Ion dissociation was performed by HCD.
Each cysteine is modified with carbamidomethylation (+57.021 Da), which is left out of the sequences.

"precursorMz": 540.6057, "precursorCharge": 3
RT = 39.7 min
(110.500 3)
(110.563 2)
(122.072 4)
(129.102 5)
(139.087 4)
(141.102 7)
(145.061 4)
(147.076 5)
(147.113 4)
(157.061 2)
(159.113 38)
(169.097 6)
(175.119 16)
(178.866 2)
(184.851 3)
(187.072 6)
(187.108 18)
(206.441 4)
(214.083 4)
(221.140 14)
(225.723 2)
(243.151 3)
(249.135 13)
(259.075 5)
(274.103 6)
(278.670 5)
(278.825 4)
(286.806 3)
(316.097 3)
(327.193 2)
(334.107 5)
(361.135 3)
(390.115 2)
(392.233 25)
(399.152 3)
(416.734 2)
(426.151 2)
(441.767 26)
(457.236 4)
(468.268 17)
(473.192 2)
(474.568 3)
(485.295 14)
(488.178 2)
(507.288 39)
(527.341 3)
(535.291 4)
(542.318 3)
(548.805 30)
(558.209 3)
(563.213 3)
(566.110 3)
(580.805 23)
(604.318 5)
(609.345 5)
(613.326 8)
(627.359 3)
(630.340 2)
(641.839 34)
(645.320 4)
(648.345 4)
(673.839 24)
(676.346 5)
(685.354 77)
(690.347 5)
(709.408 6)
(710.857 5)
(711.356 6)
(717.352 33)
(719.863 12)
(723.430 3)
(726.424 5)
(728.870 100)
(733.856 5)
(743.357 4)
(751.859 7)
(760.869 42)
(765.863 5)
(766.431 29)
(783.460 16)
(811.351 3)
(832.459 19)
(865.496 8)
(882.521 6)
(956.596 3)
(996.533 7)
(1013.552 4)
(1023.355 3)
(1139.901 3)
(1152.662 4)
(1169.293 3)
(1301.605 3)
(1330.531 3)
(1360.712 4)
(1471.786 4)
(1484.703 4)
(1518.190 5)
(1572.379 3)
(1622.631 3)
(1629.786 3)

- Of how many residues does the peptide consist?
  Number of residues: 16.

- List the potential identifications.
  VSSGEM[+15.9949]MVGGLAPGRR 0.99

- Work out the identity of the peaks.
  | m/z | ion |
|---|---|
| 145.061 | int(SG) |
| 159.113 | a2 |
| 169.097 | b2-H2O |
| 175.119 | y1 |
| 187.072 | int(GE) |
| 187.108 | b2 |
| 243.151 | y4++ |
| 274.103 | int(SGE) |
| 278.670 | y5++ |
| 316.097 | int(GEM[+15.9949]-H2O) |
| 334.107 | int(GEM[+15.9949]) |
| 361.135 | int(SSGE) |
| 392.233 | y8++ |
| 441.767 | y9++ |
| 468.268 | y4-NH3 |
| 485.295 | y4 |
| 507.288 | y10++ |
| 548.805 | y11-CH4SO++ |
| 580.805 | y11++ |
| 613.326 | y12-CH4SO++ |
| 641.839 | y13-CH4SO++ |
| 645.320 | y12++ |
| 673.839 | y13++ |
| 685.354 | y14-CH4SO++ |
| 709.408 | y7-NH3 |
| 717.352 | y14++ |
| 728.870 | y15-CH4SO++ |
| 751.859 | y15-H2O++ |
| 760.869 | y15++ |
| 766.431 | y8-NH3 |
| 783.460 | y8 |
| 865.496 | y9-NH3 |
| 882.521 | y9 |
| 996.533 | y10-NH3 |

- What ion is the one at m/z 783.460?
  Ion: y8. m/z: 783.460. Corresponds to the last 8 residues (GGLAPGRR), charge 1+.